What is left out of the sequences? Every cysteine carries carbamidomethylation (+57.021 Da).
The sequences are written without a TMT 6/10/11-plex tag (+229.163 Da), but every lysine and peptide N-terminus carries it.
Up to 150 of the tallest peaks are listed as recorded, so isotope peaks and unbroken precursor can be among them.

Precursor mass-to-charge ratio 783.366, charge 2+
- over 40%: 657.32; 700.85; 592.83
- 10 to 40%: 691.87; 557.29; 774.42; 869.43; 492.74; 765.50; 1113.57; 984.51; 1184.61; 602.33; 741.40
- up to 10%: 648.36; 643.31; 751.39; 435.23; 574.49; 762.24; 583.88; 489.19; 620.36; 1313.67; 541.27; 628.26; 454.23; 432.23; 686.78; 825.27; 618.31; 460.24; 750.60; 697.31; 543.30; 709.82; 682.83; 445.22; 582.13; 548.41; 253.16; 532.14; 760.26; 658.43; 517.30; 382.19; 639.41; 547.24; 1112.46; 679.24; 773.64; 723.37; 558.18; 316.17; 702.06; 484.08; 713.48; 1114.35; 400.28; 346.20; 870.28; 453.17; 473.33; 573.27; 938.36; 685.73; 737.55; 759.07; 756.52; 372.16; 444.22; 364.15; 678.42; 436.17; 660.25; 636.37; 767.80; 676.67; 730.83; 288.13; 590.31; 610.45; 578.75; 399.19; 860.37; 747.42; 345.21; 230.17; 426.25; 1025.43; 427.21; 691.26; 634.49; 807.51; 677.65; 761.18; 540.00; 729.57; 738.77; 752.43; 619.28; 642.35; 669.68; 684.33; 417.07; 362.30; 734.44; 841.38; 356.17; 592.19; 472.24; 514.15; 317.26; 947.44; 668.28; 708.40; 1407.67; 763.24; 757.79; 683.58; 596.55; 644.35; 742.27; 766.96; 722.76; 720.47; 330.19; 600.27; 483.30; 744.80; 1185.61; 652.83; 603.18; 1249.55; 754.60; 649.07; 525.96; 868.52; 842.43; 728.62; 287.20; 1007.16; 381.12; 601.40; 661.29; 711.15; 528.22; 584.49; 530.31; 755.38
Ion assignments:
697.31	y6
825.27	y7
454.23	b2
541.27	b3
628.26	b4
741.40	b5
869.43	b6
984.51	b7
492.74	b7^2
1113.57	b8
557.29	b8^2
1184.61	b9
592.83	b9^2
1313.67	b10
657.32	b10^2
700.85	b11^2
435.23	y4-H2O
648.36	b10-H2O^2
691.87	b11-H2O^2
774.42	prec-H2O^2
436.17	y4-H2O+i
742.27	b5+i
870.28	b6+i
1185.61	b9+i
Proposed peptides:
- SHSSLQDEAESF: 99%
PTMs: only the fixed ones | Monoisotopic mass: 1564.7208 Da | Intensity explained: 70% | Bond coverage: 10 of 11 | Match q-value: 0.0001 | From protein: procollagen galactosyltransferase (Colgalt1, A6K9X0) | Neutral mass: 1564.717 Da | Cleavage: one end was not made by the enzyme | Stretches of unproven order: S1-H2

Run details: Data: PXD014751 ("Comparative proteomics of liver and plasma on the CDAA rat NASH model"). This one is from Rattus norvegicus. Recorded for this sample: strain: Han Wistar (RjHan:WI); time: 12 weeks on diet; diet: CDAA and CSAA animals mixed in one TMT plex. Digestion of the proteins employed trypsin. Measured on Orbitrap Fusion Lumos (CID). Low-resolution MS/MS; allow 0.5 m/z on fragment masses.